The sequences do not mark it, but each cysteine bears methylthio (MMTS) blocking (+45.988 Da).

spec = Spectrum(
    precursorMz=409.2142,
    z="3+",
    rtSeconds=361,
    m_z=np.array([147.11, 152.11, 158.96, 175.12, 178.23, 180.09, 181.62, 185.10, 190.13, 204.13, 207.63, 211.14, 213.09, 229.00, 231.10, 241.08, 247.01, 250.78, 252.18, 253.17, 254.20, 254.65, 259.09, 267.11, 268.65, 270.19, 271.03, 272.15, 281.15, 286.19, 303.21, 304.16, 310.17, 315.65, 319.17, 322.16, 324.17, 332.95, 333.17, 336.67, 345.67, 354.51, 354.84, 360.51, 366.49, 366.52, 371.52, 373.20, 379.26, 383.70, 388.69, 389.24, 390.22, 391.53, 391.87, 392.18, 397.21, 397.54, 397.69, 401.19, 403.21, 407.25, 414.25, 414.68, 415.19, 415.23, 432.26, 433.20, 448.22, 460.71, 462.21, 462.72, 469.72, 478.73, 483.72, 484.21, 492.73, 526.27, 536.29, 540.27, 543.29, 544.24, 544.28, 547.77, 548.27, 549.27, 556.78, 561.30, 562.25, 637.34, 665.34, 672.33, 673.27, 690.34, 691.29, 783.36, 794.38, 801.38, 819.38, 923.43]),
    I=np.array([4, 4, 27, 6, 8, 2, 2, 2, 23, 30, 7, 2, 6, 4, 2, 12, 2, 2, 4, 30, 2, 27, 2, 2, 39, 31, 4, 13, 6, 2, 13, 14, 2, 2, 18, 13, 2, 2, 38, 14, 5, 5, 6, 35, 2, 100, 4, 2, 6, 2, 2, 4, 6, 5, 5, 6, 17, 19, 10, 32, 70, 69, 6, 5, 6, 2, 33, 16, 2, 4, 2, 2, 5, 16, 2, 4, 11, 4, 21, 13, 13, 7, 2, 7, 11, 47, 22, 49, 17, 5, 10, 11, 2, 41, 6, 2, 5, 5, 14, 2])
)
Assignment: LRHEEEERK (very strong)
Chemical formula: C50H84N18O18 | Monoisotopic mass: 1224.6211 Da | Error: -0.3 ppm | From protein: GRB10-interacting GYF protein 2 (Gigyf2, Q6Y7W8) | Measured neutral mass: 1224.621 Da
Peak identities:
- y1, 147.11
- y2, 303.21
- y2++, 152.11
- y3, 432.26
- y4, 561.30
- y4++, 281.15
- y5, 690.34
- y5++, 345.67
- y6, 819.38
- y7++, 478.73
- y8++, 556.78
- y8+++, 371.52
- b2, 270.19
- b3, 407.25
- b3++, 204.13
- b4, 536.29
- b4++, 268.65
- b5, 665.34
- b5++, 333.17
- b6, 794.38
- b6++, 397.69
- b7, 923.43
- b7++, 462.21
- b8++, 540.27
- y2-NH3, 286.19
- y3-H2O, 414.25
- y3-NH3, 415.23
- y3-H2O++, 207.63
- y4-H2O, 543.29
- y4-NH3, 544.28
- y4-H2O++, 272.15
- y5-H2O, 672.33
- y5-H2O++, 336.67
- y6-H2O, 801.38
- y6-H2O++, 401.19
- y7-H2O++, 469.72
- y8-H2O++, 547.77
- y8-NH3++, 548.27
- b2-H2O, 252.18
- b2-NH3, 253.17
- b3-H2O, 389.24
- b3-NH3, 390.22
- b5-H2O++, 324.17
- b6-H2O++, 388.69
- a3, 379.26
- a5, 637.34
- precursor-H2O+++, 403.21
- int EE-CO, 231.10
- int EE-H2O, 241.08
- int EE, 259.09
- int HE, 267.11
- int EER, 415.19
- int EEER, 544.24
- b7++ M+1, 462.72

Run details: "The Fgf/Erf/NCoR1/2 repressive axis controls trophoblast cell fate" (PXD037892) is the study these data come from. The sample was prepared from Mus musculus. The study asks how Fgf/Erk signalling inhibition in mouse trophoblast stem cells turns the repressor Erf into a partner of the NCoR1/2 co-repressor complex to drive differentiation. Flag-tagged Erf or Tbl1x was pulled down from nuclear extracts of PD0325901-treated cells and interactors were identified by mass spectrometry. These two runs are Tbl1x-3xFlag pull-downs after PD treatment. The sample: strain: TSGFP trophoblast stem cell line; material: trophoblast stem cells; genotype: Tbl1x-3xFlag overexpression; treatment: PD0325901; dose: 3 µM; extract: anti-FLAG co-immunoprecipitation of nuclear extract, on-bead digest; method: Orbitrap Fusion Lumos. Digestion of the proteins employed trypsin. Which fragmentation method? HCD.